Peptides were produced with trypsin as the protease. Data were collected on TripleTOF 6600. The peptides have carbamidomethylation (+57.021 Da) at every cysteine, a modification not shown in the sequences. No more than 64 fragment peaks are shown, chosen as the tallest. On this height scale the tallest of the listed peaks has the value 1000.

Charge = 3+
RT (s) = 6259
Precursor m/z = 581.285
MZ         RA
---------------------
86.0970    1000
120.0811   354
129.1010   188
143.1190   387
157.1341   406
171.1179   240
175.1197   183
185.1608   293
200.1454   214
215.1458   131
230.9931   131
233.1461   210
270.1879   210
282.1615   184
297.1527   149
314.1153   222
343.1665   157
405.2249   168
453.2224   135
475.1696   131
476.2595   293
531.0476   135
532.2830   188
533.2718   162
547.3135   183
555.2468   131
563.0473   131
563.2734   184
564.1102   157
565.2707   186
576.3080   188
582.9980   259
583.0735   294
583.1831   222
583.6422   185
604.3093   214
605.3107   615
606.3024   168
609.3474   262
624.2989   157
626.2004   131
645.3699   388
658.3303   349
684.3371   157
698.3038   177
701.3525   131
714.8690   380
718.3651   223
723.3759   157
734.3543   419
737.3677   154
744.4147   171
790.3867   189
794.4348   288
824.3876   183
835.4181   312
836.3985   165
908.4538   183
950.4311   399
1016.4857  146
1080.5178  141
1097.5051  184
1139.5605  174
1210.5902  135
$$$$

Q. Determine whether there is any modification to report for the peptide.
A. Nope.

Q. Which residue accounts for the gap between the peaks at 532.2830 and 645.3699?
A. Delta = 113.0869; match: leucine or isoleucine (L/I) (residue mass 113.0841).

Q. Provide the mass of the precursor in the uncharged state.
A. 1740.833 Da [(m/z − 1.00728) × 3].

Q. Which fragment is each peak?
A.
- immonium L/I, 86.0970
- y5, 605.3107
- y6, 734.3543
- a2, 157.1341
- y8, 950.4311
- b6, 645.3699
- immonium F, 120.0811
- y7, 835.4181
- y4, 476.2595
- b5, 532.2830
- y9, 1097.5051
- y1, 175.1197
- y3, 405.2249
- y10, 1210.5902
- int. DTEE, 475.1696

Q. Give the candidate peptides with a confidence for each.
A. ALAEFLFDTEEAMVR (prob. 99%)